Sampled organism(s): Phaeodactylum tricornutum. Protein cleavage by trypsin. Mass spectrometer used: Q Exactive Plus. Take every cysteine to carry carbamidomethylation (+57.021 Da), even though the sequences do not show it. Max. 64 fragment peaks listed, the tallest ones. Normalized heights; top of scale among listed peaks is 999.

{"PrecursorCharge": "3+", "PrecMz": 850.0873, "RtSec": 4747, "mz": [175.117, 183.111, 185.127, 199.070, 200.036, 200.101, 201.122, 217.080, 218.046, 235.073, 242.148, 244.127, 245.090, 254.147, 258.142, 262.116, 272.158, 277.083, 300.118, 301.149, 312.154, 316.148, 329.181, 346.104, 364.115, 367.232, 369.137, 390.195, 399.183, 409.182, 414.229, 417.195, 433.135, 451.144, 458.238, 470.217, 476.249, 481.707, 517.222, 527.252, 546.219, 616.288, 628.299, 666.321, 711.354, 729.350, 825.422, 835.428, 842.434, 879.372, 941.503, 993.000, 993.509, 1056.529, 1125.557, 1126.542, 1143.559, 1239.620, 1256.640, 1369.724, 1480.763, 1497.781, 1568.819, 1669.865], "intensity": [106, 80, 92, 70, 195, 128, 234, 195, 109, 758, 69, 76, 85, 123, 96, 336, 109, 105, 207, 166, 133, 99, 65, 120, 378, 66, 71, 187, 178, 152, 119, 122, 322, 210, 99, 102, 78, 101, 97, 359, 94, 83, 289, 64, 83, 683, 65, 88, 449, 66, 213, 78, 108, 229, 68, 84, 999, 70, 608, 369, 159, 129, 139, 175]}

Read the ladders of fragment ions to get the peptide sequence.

Neutral mass 2547.240 Da (precursor m/z 850.0873, 3+).

y ions in order from the C-terminus, measured from water plus a proton (19.018):
y(n) 390.195: +371.177 = a stretch that the mass alone does not identify
y(n) 527.252: +137.057 = H
y(n) 628.299: +101.047 = T
y(n) 729.350: +101.051 = T
y(n) 842.434: +113.084 = L/I
y(n) 941.503: +99.069 = V
y(n) 1056.529: +115.026 = D
y(n) 1143.559: +87.030 = S
y(n) 1256.640: +113.081 = L/I
y(n) 1369.724: +113.084 = L/I
y(n) 1497.781: +128.057 = Q
y(n) 1568.819: +71.038 = A
y(n) 1669.865: +101.046 = T
MH+ minus the last y ion: 878.38 = a stretch that the mass alone does not identify

With a proton (1.007) as the starting point, the b ladder from the N-terminus reads:
b2 235.073: +234.066 = a gap that could be M(+15.99) + S
b3 364.115: +129.042 = E
b4 451.144: +87.029 = S
b(n) 879.372: +428.228 = a stretch that the mass alone does not identify

What the steps support is [gap 234.066]ES[gap 428.228]TAQLLSDVLTTH[gap 371.177]; they leave the rest open. Any L could be I.

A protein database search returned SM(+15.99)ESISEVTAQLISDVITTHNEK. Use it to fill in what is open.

234.066 = SM(+15.99) (calculated 234.067)
428.228 = ISEV (calculated 428.227)
371.177 = NEK (calculated 371.180)
Its calculated mass is 2547.237 Da, and the precursor gives 2547.240.

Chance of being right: 99%
Explained peaks:
183.111 → internal SI-H2O
199.070 → internal ES-H2O
200.101 → internal AQ
201.122 → internal SI
217.080 → internal ES
235.073 → b2
242.148 → internal QL
254.147 → internal VTA-H2O
258.142 → y2-H2O
272.158 → internal VTA
277.083 → internal M(+15.99)E
300.118 → b3-CH4SO
301.149 → internal TAQ
316.148 → internal SEV
346.104 → b3-H2O
364.115 → b3
390.195 → y3
414.229 → internal TAQL
417.195 → internal ESIS
433.135 → b4-H2O
451.144 → b4
527.252 → y4
546.219 → b5-H2O
628.299 → y5
729.350 → y6
835.428 → y15 2+
842.434 → y7
879.372 → b8
941.503 → y8
993.000 → y18 2+
993.509 → y18 2+ M+1
1056.529 → y9
1125.557 → y10-H2O
1126.542 → y10-NH3
1143.559 → y10
1239.620 → y11-NH3
1256.640 → y11
1369.724 → y12
1480.763 → y13-NH3
1497.781 → y13
1568.819 → y14
1669.865 → y15